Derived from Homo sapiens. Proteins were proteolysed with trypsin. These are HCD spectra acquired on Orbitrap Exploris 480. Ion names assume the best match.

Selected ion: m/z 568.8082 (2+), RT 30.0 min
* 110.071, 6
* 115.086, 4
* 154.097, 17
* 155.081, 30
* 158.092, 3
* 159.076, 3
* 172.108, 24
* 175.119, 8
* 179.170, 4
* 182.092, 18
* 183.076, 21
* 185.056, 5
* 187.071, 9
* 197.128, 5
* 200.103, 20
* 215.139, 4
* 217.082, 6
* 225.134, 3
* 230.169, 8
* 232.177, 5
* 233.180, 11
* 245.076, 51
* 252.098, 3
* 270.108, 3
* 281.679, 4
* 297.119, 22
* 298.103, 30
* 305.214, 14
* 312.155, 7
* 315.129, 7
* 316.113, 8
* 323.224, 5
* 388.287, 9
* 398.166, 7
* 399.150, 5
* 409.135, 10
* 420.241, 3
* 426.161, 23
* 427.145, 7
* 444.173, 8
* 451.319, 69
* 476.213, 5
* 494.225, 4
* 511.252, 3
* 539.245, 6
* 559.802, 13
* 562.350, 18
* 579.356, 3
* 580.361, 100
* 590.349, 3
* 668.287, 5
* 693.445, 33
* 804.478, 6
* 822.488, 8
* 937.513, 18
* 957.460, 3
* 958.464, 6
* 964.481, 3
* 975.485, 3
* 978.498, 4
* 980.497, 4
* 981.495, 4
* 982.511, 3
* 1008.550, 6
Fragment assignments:
159.076 → int AD-CO
172.108 → a2
182.092 → b2-H2O
183.076 → b2-NH3
187.071 → int AD
200.103 → b2
217.082 → int DE-CO
245.076 → int DE
297.119 → b3-H2O
298.103 → b3-NH3
305.214 → cleaved tag
315.129 → b3
316.113 → int ADE
426.161 → b4-H2O
427.145 → b4-NH3
444.173 → b4
451.319 → y1
539.245 → b5-H2O
559.802 → parent-H2O^2
562.350 → y2-H2O
580.361 → y2
668.287 → b6-H2O
693.445 → y3
804.478 → y4-H2O
822.488 → y4
937.513 → y5
1008.550 → y6
Proposed peptide: QADEIEK[+304.2071] (99%)
Elemental formula: C42[13C]7H82N10[15N]2O18; Precursor mass error: -2.4 ppm; Intensity explained: 72%; Species: Homo sapiens; Measured neutral mass: 1135.602 Da; Residues whose order the peaks leave open: none